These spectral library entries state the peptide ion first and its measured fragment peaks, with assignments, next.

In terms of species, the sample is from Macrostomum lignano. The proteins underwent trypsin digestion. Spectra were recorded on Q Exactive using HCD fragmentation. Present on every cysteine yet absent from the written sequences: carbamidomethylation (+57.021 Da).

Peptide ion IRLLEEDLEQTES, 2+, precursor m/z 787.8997
869.474  100 = b7; 129.102  87; 217.082  85 = y2-H2O; 120.081  82; 231.098  71; 110.072  66; 212.104  63; 1111.599  58 = b9
239.114  52; 244.166  51; 136.076  48; 102.056  48 = E immonium; 397.281  42; 203.104  40; 982.559  40 = b8; 240.098  36
625.402  36 = b5; 256.202  34; 101.071  32 = Q immonium; 213.087  32; 284.197  32; 175.119  29; 143.118  29; 159.092  27
201.123  26; 195.077  26; 185.092  25; 129.066  25; 185.128  25; 197.129  22; 754.443  22 = b6; 243.134  22
323.133  22; 147.113  22; 324.118  22; 167.081  21; 215.139  21; 341.145  21; 157.134  20; 245.077  19
325.186  19; 226.154  19; 199.181  19; 352.198  18; 230.114  18; 772.403  18; 130.050  18; 258.108  18
270.193  17 = b2; 753.027  17; 207.113  17; 496.362  17 = b4; 195.088  17; 183.149  17; 253.166  16 = b2-NH3; 1083.601  16 = a9
244.108  16; 391.234  15; 169.134  15; 228.134  15; 130.086  15; 183.113  14; 262.086  14; 229.118  14
Certainty: secure, 99%